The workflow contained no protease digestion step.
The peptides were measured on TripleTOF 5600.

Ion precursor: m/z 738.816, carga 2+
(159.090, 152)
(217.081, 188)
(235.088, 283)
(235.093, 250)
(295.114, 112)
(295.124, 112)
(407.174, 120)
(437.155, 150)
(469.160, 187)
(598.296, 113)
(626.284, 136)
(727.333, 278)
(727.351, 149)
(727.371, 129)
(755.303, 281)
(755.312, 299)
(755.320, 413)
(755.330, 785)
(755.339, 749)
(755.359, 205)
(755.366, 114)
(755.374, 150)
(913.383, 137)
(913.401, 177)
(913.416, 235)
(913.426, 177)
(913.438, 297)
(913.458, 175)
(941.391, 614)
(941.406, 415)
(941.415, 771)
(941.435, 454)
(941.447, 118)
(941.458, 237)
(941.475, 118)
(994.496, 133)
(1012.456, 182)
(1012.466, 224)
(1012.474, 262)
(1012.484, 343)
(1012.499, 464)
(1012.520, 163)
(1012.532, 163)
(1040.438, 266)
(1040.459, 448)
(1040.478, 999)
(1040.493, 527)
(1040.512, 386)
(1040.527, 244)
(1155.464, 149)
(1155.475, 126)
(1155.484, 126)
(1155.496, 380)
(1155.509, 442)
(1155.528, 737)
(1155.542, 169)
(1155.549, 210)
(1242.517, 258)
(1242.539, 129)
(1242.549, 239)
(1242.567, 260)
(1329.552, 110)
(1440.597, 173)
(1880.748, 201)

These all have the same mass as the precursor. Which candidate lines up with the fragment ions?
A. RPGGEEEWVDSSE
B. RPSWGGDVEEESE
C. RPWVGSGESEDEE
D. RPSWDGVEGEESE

RPGGEEEWVDSSE, listed as A.

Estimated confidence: 0.99
Labelled peaks: [(1040.478, "b9"), (755.330, "b7"), (941.415, "b8"), (1155.509, "b10"), (1012.484, "a9"), (727.333, "a7"), (235.093, "y2"), (913.416, "a8"), (217.081, "y2-H2O"), (159.090, "imm. W"), (437.155, "y4"), (626.284, "b6"), (1242.539, "b11"), (598.296, "a6"), (1329.552, "b12")]